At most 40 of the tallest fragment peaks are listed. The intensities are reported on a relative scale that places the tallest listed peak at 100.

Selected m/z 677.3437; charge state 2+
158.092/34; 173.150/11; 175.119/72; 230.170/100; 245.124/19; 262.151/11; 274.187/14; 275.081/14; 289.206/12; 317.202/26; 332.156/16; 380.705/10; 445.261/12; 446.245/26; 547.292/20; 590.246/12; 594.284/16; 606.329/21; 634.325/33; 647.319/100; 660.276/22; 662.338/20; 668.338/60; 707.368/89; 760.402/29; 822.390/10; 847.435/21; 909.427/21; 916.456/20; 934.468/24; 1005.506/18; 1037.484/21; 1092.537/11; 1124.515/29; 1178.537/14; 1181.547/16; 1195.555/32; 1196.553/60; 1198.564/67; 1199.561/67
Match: (tmt)-SQSDLSSASSR
ID confidence: 99%
Competing matches: -
PTMs: a TMT 6/10/11-plex tag on the N-terminus; Chemical formula: C50[13C]4H93N16[15N]O23; Precursor mass error: -0.5 ppm; Explained intensity: 60%; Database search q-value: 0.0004; Protein match: Phosphatase and actin regulator (Phactr2, A0A8I5ZSY0); Residues: 53-63; Neutral mass: 1352.673 Da
Peak assignments:
158.092: y1-17
175.119: y1
230.170: whole tag
245.124: y2-17
262.151: y2
289.206: a1
317.202: b1
332.156: y3-17
445.261: b2
594.284: y6
647.319: b4
668.338: p-18^2
707.368: y7
760.402: b5
822.390: y8
847.435: b6
909.427: y9
916.456: b7-18
934.468: b7
1005.506: b8
1037.484: y10
1092.537: b9

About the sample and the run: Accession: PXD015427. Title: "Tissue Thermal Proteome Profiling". organism=Rattus norvegicus. The digesting enzyme was trypsin. Fragmentation: HCD; instrument: Q Exactive.